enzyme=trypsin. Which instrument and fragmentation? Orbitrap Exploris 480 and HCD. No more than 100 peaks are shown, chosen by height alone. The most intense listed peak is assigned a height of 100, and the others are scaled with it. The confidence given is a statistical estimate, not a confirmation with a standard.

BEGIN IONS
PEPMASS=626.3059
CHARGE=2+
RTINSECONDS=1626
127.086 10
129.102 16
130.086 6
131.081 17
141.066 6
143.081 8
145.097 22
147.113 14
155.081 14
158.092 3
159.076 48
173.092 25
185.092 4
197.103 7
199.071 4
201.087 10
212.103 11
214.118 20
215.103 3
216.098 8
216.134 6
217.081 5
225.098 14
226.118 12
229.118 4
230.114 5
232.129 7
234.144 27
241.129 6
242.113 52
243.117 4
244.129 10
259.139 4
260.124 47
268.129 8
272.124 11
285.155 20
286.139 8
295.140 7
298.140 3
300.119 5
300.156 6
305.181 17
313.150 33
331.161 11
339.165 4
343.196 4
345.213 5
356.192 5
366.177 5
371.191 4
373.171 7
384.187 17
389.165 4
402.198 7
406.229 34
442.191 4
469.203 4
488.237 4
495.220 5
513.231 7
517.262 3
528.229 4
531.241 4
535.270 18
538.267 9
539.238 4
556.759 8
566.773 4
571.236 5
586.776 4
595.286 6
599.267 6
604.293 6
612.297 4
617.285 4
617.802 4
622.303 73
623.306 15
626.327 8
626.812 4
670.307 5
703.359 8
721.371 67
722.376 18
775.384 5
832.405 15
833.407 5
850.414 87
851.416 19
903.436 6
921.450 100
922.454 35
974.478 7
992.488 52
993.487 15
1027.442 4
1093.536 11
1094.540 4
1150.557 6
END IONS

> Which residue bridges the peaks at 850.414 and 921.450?
The separation is 71.036, consistent with alanine (A) at residue mass 71.037.

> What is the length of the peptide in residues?
13 amino acid residues.

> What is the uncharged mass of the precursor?
Evaluating 2 × (m/z − 1.00728) gives 1250.597 Da.

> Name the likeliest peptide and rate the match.
TGTAAEVSETASK
Assignment confidence: 0.99

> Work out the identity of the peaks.
147.113 y(1), 234.144 y(2), 305.181 y(3), 406.229 y(4), 535.270 y(5), 622.303 y(6), 721.371 y(7), 850.414 y(8), 921.450 y(9), 992.488 y(10), 1093.536 y(11), 1150.557 y(12), 159.076 b(2), 260.124 b(3), 331.161 b(4), 402.198 b(5), 531.241 b(6), 129.102 y(1)-H2O, 130.086 y(1)-NH3, 216.134 y(2)-H2O, 517.262 y(5)-H2O, 604.293 y(6)-H2O, 703.359 y(7)-H2O, 832.405 y(8)-H2O, 903.436 y(9)-H2O, 974.478 y(10)-H2O, 488.237 y(10)-NH3++, 538.267 y(11)-H2O++, 566.773 y(12)-H2O++, 141.066 b(2)-H2O, 242.113 b(3)-H2O, 313.150 b(4)-H2O, 384.187 b(5)-H2O, 513.231 b(6)-H2O, 612.297 b(7)-H2O, 131.081 a(2), 232.129 a(3), 143.081 internal AA, 145.097 internal TA-CO, 155.081 internal TA-H2O, 173.092 internal TA, 199.071 internal SE-H2O, 201.087 internal AE, 212.103 internal GTA-H2O, 217.081 internal SE, 226.118 internal TAA-H2O, 229.118 internal EV, 230.114 internal GTA, 244.129 internal TAA, 272.124 internal AAE, 300.156 internal AEV, 371.191 internal AAEV, 373.171 internal TAAE, 389.165 internal SETA, 243.117 b(3)-H2O M+1, 623.306 y(6) M+1, 722.376 y(7) M+1, 833.407 y(8)-H2O M+1, 851.416 y(8) M+1, 922.454 y(9) M+1, 993.487 y(10) M+1, 1094.540 y(11) M+1

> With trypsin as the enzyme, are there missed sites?
It has none.

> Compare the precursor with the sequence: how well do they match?
Error -1.4 ppm vs. calculated m/z 626.3068.

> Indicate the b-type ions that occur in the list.
b2, b3, b4, b5 and b6.

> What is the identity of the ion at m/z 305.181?
The ion y(3) gives the peak at m/z 305.181; it corresponds to the last 3 residues (ASK), charge 1+.